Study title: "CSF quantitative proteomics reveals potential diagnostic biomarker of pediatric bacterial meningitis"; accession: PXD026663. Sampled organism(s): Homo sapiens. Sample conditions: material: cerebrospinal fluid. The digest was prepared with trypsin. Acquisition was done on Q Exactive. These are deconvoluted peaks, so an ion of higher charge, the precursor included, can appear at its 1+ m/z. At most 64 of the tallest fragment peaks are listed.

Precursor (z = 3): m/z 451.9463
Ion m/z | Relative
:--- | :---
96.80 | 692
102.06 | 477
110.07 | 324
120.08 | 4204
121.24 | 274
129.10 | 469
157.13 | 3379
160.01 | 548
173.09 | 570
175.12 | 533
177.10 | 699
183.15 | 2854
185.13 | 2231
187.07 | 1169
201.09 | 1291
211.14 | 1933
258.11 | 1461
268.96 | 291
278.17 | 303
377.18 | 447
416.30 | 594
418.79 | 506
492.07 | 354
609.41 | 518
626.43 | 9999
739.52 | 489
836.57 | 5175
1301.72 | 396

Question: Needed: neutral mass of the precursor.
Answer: 1352.817 Da = 3 × (m/z − 1.00728).

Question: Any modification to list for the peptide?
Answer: The answer is no.

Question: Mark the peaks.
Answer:
175.12 y1 +R
416.30 y3 +LK
626.43 y5 +PL
739.52 y6 +L
836.57 y7 +P
418.79 y7^2
185.13 b2 +LA
609.41 y5-17
157.13 a2
173.09 internal AE-28
183.15 internal PL-28
187.07 internal EG
201.09 internal AE
211.14 internal PL
258.11 internal AEG
102.06 Imm-E
120.08 Imm-F

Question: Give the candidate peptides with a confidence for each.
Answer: LAEGFPLPLLKR
Posterior probability: 0.99

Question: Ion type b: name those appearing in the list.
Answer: b2.

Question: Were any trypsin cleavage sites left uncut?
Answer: Uncut after K11; total 1.

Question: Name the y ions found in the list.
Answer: y1, y3, y5, y6 and y7.